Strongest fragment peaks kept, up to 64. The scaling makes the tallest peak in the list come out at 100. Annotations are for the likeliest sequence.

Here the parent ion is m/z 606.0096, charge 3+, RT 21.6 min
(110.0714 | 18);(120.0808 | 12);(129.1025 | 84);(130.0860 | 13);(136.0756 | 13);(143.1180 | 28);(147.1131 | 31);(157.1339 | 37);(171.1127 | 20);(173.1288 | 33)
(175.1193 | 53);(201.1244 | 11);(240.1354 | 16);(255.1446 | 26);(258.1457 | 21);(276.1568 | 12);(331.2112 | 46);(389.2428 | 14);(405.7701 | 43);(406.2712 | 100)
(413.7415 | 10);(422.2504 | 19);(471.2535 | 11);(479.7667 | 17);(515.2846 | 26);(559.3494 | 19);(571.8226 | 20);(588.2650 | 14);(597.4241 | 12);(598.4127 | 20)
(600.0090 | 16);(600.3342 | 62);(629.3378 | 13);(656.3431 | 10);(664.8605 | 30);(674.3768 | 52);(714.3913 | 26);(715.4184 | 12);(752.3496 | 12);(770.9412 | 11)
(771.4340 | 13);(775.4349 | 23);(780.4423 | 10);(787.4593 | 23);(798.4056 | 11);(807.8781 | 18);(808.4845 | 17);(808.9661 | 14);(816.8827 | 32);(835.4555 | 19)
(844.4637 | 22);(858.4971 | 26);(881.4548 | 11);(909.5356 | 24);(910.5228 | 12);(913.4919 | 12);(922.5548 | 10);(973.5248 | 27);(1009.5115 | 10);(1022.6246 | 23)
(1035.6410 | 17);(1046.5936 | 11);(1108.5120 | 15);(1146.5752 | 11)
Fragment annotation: y1-H2O = 129.1025; y1-NH3 = 130.0860; int(AV-CO) = 143.1180; y1 = 147.1131; int(AV) = 171.1127; int(TV-CO) = 173.1288; int(TV) = 201.1244; b2-H2O = 240.1354; b2 = 258.1457; y2 = 276.1568; y3 = 389.2428; b7-NH3++ = 413.7415; b7++ = 422.2504; b8-NH3++ = 471.2535; b8++ = 479.7667; b4 = 515.2846; y5 = 559.3494; b10++ = 571.8226; precursor-H2O+++ = 600.0090; precursor-NH3+++ = 600.3342; b11++ = 629.3378; b12-NH3++ = 656.3431; b12++ = 664.8605; y6 = 674.3768; b13++ = 714.3913; y13++ = 715.4184; b14++ = 770.9412; y14-NH3++ = 771.4340; y7 = 787.4593; b15++ = 835.4555; y15++ = 844.4637; y8 = 858.4971; y9 = 973.5248
Plausible peptides:
* KEEKKTVDALDAVLEK - 0.99
Modifications: none
Calculated monoisotopic mass: 1814.9989 Da
Mass error: +4.4 ppm
Share of listed intensity explained: 53%
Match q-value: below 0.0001
Neutral mass: 1815.007 Da

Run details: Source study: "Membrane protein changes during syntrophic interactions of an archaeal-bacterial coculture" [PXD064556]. Species in the dataset: Nitratidesulfovibrio vulgaris str. Hildenborough and Methanococcus maripaludis S2. Stationary-phase cells pelleted, washed, sonicated in Tris; 100 µg protein reduced, alkylated and trypsin-digested by protein aggregation capture; peptides analysed by EASY nanoLC1000 with Orbitrap Exploris 480 MS/MS, label-free. Conditions of this sample: treatment: monoculture; material: whole cells; medium: CCMA medium, anaerobic, 37 °C; time: stationary phase. Enzymatic digestion was performed using trypsin. Spectra were recorded on Orbitrap Exploris 480 using HCD fragmentation.